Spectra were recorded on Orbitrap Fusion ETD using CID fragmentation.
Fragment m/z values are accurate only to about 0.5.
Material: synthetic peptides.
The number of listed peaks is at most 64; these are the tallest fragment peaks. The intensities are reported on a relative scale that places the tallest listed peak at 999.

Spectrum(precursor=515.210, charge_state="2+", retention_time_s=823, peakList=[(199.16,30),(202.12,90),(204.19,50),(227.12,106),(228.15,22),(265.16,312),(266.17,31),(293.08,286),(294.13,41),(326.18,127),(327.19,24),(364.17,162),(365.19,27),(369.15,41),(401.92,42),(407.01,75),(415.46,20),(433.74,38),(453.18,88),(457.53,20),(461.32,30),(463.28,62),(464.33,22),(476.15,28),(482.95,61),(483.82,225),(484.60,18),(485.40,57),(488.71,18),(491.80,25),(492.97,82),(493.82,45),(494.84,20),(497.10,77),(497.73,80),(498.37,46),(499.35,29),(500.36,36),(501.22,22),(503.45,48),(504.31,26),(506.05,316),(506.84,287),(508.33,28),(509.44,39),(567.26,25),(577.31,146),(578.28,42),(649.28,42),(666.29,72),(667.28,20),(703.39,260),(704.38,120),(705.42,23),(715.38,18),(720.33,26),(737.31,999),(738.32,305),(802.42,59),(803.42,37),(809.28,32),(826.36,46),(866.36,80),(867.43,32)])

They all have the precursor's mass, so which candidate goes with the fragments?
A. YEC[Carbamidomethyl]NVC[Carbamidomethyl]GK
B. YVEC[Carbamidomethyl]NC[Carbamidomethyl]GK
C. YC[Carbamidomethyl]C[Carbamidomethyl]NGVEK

Option A: YEC[Carbamidomethyl]NVC[Carbamidomethyl]GK. Matches among the b and y ions: 13 for A, 6 for B and 3 for C.

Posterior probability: 99%
Fragment matches: 204.19: y2; 265.16: a2; 293.08: b2; 364.17: y3; 365.19: y3+i; 369.15: y6(2+); 433.74: y7(2+); 453.18: b3; 463.28: y4; 464.33: y4+i; 506.05: prec-H2O(2+); 567.26: b4; 577.31: y5; 578.28: y5+i; 649.28: b5-NH3; 666.29: b5; 667.28: b5+i; 720.33: y6-NH3; 737.31: y6; 738.32: y6+i; 809.28: b6-NH3; 826.36: b6; 866.36: y7; 867.43: y7+i